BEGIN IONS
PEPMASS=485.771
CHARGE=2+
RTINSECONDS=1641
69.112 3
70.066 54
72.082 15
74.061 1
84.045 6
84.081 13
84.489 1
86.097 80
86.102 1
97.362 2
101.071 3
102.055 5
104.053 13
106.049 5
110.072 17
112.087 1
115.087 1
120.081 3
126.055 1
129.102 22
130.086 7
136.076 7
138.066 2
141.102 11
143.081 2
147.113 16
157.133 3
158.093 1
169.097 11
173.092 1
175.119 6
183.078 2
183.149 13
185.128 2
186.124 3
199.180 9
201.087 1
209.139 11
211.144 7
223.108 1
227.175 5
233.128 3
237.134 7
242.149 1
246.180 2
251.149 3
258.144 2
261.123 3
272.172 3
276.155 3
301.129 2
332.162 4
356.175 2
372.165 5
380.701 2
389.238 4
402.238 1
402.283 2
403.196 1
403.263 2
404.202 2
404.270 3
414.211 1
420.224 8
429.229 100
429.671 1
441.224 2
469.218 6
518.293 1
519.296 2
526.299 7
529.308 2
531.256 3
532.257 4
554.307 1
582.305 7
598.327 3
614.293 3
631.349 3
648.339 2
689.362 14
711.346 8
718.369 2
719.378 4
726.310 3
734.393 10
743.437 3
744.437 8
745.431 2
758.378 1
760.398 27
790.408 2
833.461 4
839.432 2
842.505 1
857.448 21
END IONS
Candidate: LPAYHLEK (confidence 99%)
Modified residues: none
Molecular formula: C46H71N11O12
Monoisotopic mass: 969.5284 Da
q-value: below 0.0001
Protein's organism: Paracoccus denitrificans
Residues the ladder does not order: none
Ion assignments: 429.23 = y7^2, 86.10 = immonium L/I, 70.07 = immonium P, 760.40 = y6, 129.10 = y1-H2O, 857.45 = y7, 110.07 = immonium H, 147.11 = y1, 689.36 = y5, 84.08 = immonium K-NH3, 183.15 = a2, 169.10 = int. PA, 141.10 = int. PA-CO, 711.35 = int. PAYHLE, 420.22 = y7-H2O^2, 582.31 = b5, 211.14 = b2, 526.30 = y4, 136.08 = immonium Y, 130.09 = y1-NH3, 84.05 = immonium E-H2O, 469.22 = int. PAYH, 372.17 = int. AYH, 102.06 = immonium E, 389.24 = y3, 332.16 = int. PAY, 276.16 = y2, 251.15 = int. HL, 258.14 = y2-H2O, 839.43 = y7-H2O, 301.13 = int. YH, 380.70 = y6^2, 414.21 = int. YHL, 554.31 = a5

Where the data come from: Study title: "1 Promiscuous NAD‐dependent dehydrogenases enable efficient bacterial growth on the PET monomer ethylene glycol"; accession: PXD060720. Organism: Paracoccus denitrificans SD1. Conditions of this sample: material: cells. The proteins were cleaved with trypsin. Which instrument and fragmentation? Orbitrap Exploris 480 and HCD.